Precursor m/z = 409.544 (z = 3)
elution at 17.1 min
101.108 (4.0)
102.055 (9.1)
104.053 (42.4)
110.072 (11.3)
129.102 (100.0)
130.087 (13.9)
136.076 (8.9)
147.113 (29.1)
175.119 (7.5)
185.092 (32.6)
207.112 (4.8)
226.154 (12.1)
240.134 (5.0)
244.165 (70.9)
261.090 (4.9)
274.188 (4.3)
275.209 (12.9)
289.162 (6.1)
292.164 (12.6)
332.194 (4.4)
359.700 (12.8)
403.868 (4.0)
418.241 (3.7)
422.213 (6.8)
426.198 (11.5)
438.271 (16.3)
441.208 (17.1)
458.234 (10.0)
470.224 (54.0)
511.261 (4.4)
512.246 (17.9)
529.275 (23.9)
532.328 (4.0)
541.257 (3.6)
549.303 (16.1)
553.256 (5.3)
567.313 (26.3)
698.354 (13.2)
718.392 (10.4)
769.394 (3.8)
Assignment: KQSNAMEYKK [99%]
Mods: none
Chemical formula: C52H87N15O17S
Intensity explained: 60%
Organism: Mus musculus
Observed mass: 1225.610 Da
Annotation: 101.108 a1, 102.055 E immonium, 104.053 M immonium, 129.102 y1-H2O, 130.087 y1-NH3, 136.076 Y immonium, 147.113 y1, 240.134 b2-NH3, 261.090 ME internal, 275.209 y2, 292.164 YK internal, 403.868 precursor-NH3+++, 438.271 y3, 441.208 b4-NH3, 458.234 b4, 511.261 b5-H2O, 512.246 b5-NH3, 529.275 b5, 541.257 y9-NH3++, 549.303 y4-H2O, 567.313 y4, 698.354 y5, 769.394 y6

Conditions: The sample material stems from Mus musculus. Experimental condition: genotype: wild type; material: kidney; extract: integral membrane fraction (carbonate-extracted); time: adult. The protease here was trypsin.